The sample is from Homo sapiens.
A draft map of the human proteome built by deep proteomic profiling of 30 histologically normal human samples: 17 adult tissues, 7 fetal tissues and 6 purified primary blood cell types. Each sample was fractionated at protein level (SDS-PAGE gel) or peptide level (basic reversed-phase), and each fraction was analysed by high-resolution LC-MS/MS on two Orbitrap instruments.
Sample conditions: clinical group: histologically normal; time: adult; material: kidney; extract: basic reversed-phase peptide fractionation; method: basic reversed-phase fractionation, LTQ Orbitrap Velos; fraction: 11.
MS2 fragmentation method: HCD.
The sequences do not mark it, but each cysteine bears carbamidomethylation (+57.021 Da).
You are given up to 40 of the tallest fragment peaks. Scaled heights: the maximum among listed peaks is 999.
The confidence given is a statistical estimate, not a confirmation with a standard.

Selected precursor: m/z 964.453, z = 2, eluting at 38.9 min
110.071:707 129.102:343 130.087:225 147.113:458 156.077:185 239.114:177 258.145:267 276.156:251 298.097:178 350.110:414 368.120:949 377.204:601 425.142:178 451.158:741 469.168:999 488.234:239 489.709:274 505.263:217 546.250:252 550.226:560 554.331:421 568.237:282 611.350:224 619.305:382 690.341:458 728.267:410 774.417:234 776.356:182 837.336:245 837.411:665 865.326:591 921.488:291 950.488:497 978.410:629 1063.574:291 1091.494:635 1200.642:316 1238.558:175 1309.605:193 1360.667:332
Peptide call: DDHTVCHLLFANQTEK (0.99)
Formula: C82H126N24O28S | Monoisotopic mass: 1926.8894 Da | Share of listed intensity explained: 90% | Bonds covered: 13 of 15 | From protein: NADH-cytochrome b5 reductase 3 (CYB5R3, P00387) | Taxon: Homo sapiens | Residues the ladder does not order: D1-H3
Labelled peaks: 110.071 (immonium H), 129.102 (y1-H2O), 130.087 (y1-NH3), 147.113 (y1), 239.114 (internal-HT), 258.145 (y2-H2O), 276.156 (y2), 298.097 (internal-CH), 350.110 (b3-H2O), 368.120 (b3), 377.204 (y3), 451.158 (b4-H2O), 469.168 (b4), 488.234 (y4-NH3), 489.709 (b8(2+)), 505.263 (y4), 546.250 (b9(2+)), 550.226 (b5-H2O), 568.237 (b5), 619.305 (y5), 690.341 (y6), 728.267 (b6), 776.356 (b13(2+)), 837.336 (a7), 837.411 (y7), 865.326 (b7), 950.488 (y8), 978.410 (b8), 1063.574 (y9), 1091.494 (b9), 1200.642 (y10), 1238.558 (b10), 1309.605 (b11), 1360.667 (y11)